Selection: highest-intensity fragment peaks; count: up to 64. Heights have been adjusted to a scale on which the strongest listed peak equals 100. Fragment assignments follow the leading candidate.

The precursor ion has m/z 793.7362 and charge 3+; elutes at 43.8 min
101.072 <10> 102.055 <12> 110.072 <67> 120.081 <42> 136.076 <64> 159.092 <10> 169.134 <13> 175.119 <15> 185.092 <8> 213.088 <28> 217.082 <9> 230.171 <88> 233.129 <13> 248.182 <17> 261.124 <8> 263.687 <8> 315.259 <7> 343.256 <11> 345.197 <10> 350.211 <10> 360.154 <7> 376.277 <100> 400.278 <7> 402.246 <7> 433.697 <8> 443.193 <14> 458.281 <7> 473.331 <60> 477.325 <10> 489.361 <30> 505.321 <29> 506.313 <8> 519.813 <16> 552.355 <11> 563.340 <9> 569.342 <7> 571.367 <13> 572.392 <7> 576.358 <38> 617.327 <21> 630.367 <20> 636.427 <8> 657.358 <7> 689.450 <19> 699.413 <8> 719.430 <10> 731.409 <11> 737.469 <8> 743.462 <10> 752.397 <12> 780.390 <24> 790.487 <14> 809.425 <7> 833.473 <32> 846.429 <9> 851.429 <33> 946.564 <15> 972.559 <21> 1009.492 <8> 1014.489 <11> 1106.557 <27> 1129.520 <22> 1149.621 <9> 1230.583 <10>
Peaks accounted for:
y1 +K(tmt): 376.28
y2 +E: 505.32
y3 +A: 576.36
y4 +L: 689.45
y5 +T: 790.49
y8 +PDF: 1149.62
b2 +(tmt)-GI: 400.28
b4 +GC(cam): 617.33
b5 +Y: 780.39
b6 +A: 851.43
b7 +Y: 1014.49
b8 +D: 1129.52
b9 +T: 1230.58
a5: 752.40
internal-PDF: 360.15
imm(E): 102.06
imm(F): 120.08
imm(Y): 136.08
cleaved tag: 230.17
Peptide call: (tmt)-GIGC(cam)YAYDTPDFTLAEK(tmt)
Match confidence: 99%
Modifications: a TMT 6/10/11-plex tag on the N-terminus, carbamidomethylation on C4 and a TMT 6/10/11-plex tag on K17
Chemical formula: C102[13C]8H165N21[15N]2O33S
Calculated mass: 2378.1870 Da
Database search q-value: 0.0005
Species: Homo sapiens
Observed mass: 2378.187 Da
Residues the ladder does not order: G1-I2, G3-C4, P10-F12

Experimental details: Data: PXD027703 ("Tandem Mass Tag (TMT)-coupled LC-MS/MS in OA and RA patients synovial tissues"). Organism: Homo sapiens. Proteolysis: trypsin. Instrument: Q Exactive (fragmentation by HCD).